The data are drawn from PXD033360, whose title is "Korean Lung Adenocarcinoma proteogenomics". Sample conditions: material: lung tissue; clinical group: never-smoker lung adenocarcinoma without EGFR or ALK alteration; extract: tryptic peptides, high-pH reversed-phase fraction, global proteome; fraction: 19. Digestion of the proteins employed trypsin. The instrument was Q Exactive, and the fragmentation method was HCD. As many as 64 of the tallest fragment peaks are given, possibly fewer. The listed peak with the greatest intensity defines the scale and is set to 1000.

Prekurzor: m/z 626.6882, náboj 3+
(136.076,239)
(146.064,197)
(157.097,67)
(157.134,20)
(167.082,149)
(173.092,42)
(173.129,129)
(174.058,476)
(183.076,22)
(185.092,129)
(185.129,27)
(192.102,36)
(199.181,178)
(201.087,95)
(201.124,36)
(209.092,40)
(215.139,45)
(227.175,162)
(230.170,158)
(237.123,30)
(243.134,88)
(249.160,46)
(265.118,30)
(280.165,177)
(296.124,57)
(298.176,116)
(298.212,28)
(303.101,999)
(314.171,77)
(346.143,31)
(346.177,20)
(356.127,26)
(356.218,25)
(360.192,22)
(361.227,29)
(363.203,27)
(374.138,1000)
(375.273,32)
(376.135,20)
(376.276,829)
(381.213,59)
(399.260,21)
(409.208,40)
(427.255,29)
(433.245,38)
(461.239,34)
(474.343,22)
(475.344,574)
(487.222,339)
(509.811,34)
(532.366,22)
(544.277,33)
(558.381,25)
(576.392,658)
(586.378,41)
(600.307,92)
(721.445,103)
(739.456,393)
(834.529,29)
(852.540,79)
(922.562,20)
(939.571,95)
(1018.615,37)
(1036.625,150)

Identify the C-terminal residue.
The residue is lysine (K).

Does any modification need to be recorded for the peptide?
Yes, this peptide has acetylation on the N-terminus and a TMT 6/10/11-plex tag on K14.

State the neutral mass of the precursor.
It comes to 1877.043 Da, via (m/z − 1.00728) × 3.

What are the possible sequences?
(ac)-MEALILEPSLYTVK(tmt), almost certain, 99%

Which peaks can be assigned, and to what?
136.076 (immonium Y) | 146.064 (a1) | 157.097 (internal-PS-CO) | 157.134 (internal-AL-CO) | 167.082 (internal-PS-H2O) | 173.092 (internal-EA-CO) | 173.129 (internal-SL-CO) | 174.058 (b1) | 183.076 (internal-EA-H2O) | 185.092 (internal-PS) | 185.129 (internal-AL) | 199.181 (internal-LI-CO) | 201.087 (internal-EA) | 201.124 (internal-SL) | 215.139 (internal-LE-CO) | 227.175 (internal-LI) | 230.170 (intact tag) | 237.123 (internal-YT-CO) | 243.134 (internal-LE) | 265.118 (internal-YT) | 280.165 (internal-PSL-H2O) | 298.176 (internal-PSL) | 298.212 (internal-ALI) | 303.101 (b2) | 314.171 (internal-EAL) | 346.143 (a3) | 356.127 (b3-H2O) | 356.218 (internal-ILE) | 361.227 (y4-H2O++) | 374.138 (b3) | 376.276 (y1) | 427.255 (internal-EALI) | 461.239 (internal-PSLY) | 475.344 (y2) | 487.222 (b4) | 509.811 (y7-H2O++) | 558.381 (y3-H2O) | 576.392 (y3) | 600.307 (b5) | 721.445 (y4-H2O) | 739.456 (y4) | 834.529 (y5-H2O) | 852.540 (y5) | 939.571 (y6) | 1018.615 (y7-H2O) | 1036.625 (y7)

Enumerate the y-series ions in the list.
y1, y2, y3, y4, y5, y6 and y7.

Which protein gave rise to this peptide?
Coatomer subunit zeta-1 (COPZ1, P61923), residues 1 to 14.

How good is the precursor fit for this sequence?
The computed m/z is 626.6880; the error is therefore +0.3 ppm.

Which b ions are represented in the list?
b1, b2, b3, b4 and b5.